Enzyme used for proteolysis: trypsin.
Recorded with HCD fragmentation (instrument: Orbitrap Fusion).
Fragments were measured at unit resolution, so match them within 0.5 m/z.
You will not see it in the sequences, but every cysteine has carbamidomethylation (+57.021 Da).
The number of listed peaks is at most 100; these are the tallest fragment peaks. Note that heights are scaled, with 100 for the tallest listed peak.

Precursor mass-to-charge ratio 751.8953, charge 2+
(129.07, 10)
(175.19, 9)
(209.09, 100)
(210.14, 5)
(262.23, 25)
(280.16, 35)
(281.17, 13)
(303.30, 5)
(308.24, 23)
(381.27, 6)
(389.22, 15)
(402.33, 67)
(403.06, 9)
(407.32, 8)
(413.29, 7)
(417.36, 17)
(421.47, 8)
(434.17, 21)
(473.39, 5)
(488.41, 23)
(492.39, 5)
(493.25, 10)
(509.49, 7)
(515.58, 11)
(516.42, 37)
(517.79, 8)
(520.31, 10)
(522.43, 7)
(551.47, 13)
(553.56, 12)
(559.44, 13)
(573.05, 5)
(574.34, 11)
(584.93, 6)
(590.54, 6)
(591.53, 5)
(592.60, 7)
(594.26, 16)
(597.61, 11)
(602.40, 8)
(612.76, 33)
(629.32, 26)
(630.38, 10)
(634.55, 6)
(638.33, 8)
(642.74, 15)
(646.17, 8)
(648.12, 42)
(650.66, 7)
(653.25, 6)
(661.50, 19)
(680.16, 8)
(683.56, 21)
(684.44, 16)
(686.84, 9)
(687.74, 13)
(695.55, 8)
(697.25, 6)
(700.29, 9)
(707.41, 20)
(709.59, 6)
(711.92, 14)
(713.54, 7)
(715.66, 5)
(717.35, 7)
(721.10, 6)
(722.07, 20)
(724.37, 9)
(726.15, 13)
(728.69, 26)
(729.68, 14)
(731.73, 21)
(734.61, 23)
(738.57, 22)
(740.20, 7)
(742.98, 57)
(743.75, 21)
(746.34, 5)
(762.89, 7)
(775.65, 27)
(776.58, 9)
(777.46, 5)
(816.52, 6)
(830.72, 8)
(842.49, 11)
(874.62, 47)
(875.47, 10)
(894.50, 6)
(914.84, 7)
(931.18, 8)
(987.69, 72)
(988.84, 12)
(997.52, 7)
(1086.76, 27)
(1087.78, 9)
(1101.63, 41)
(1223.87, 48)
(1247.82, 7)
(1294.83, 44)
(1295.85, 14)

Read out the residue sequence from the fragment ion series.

Precursor m/z 751.8953, charge 2+, neutral mass 1501.776 Da.

y series, read from the C-terminus, beginning at water plus a proton (19.018):
y1 175.19: +156.17 = R
y? 303.30: +128.11 = maybe K/Q, or A + G; order not shown
y? 402.33: +99.03 = V
y? 574.34: +172.01 = maybe A + T, or D + G; order not shown
y? 661.50: +87.16 = S
y? 775.65: +114.15 = N
y? 874.62: +98.97 = V
y? 987.69: +113.07 = L/I
y? 1086.76: +99.07 = V
y? 1223.87: +137.11 = H
y? 1294.83: +70.96 = A
Remaining mass between the last y ion and MH+: 207.95 = maybe A + H; order not shown

From the N-terminus, the b series, with one proton (1.007) as its origin:
b2 209.09: +208.08 = maybe A + H; order not shown
b3 280.16: +71.07 = A
b4 417.36: +137.20 = H
b5 516.42: +99.06 = V
b6 629.32: +112.90 = L/I
b7 728.69: +99.37 = V
b8 842.49: +113.80 = N
b? 1101.63: +259.14 = maybe C(+57.02) + V, or K/Q + M; order not shown

Result: [gap 208.08]AHVLVNS[gap 172.01]V[gap 128.11]R, incomplete where a mass is shown. L stands for leucine or isoleucine, which have the same mass.

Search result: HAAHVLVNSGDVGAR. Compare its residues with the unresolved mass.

HA accounts for the 208.08 gap (calc. 208.096).
GD accounts for the 172.01 gap (calc. 172.048).
GA accounts for the 128.11 gap (calc. 128.059).
Peptide mass: 1501.775 Da (calculated).

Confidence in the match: near certain
Annotation: 175.19 y1, 209.09 b2, 262.23 b3-18, 280.16 b3, 303.30 y3, 389.22 a4, 402.33 y4, 417.36 b4, 488.41 a5, 516.42 b5, 574.34 y6, 612.76 y12^2, 629.32 b6, 630.38 b6 M+1, 648.12 y13^2, 661.50 y7, 683.56 y14^2, 728.69 b7, 729.68 b7 M+1, 742.98 prec-18^2, 775.65 y8, 776.58 y8 M+1, 842.49 b8, 874.62 y9, 875.47 y9 M+1, 987.69 y10, 988.84 y10 M+1, 1086.76 y11, 1087.78 y11 M+1, 1101.63 b11, 1223.87 y12, 1294.83 y13, 1295.85 y13 M+1